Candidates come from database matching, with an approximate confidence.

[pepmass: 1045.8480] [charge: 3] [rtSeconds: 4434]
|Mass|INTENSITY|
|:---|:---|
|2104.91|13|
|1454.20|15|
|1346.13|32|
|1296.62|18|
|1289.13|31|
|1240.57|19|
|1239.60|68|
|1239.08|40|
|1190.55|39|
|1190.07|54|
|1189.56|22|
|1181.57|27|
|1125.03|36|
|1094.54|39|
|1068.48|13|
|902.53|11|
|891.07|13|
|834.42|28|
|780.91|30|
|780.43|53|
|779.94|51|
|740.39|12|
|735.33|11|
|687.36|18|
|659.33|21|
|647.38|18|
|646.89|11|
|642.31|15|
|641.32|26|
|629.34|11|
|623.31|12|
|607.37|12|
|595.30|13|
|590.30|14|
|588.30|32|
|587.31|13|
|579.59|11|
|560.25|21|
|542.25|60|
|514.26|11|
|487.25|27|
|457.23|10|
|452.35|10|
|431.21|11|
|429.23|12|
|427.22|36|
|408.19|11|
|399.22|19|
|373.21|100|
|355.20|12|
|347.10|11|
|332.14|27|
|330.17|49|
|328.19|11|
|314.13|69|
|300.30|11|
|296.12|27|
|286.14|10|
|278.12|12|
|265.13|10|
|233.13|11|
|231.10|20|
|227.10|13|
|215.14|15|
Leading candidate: ETTLDVVEGMQFDRGYLSPYFVTNPEK, very likely, 90%
Formula: C141H211N33O46S
Monoisotopic mass: 3134.4907 Da
Precursor mass error: +10.0 ppm
Backbone bonds with an ion: 14 of 26
Protein match: Chaperonin GroEL (groEL, A0A2Z6B343)
Peptide ends: one end was not made by the enzyme
Fragment matches:
* 373.21 = y3
* 487.25 = y4
* 588.30 = y5
* 687.36 = y6
* 834.42 = y7
* 1094.54 = y9
* 1181.57 = y10
* 1125.03 = y19 2+
* 1189.56 = y20 2+
* 1239.08 = y21 2+
* 1346.13 = y23 2+
* 231.10 = b2
* 332.14 = b3
* 560.25 = b5
* 659.33 = b6
* 355.20 = y3-H2O
* 286.14 = y5-NH3 2+
* 314.13 = b3-H2O
* 427.22 = b4-H2O
* 542.25 = b5-H2O
* 641.32 = b6-H2O
* 740.39 = b7-H2O
* 215.14 = internal-TL
* 227.10 = internal-PE
* 328.19 = internal-LDV
* 330.17 = internal-TLD
* 408.19 = internal-PYF
* 429.23 = internal-TLDV
* 431.21 = internal-TTLD
* 1190.07 = y20 2+ M+1

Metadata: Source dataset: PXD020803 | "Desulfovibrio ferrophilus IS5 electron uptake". Organism(s): Desulfovibrio ferrophilus. Whole cells lysed with SDS, trypsin digestion, formic acid quench, C18 spin-column desalting; Acquity M-Class UPLC with Orbitrap Q Exactive HF-X; Byonic database search. Sample details: strain: IS5; material: whole cells. The proteins were cleaved with trypsin.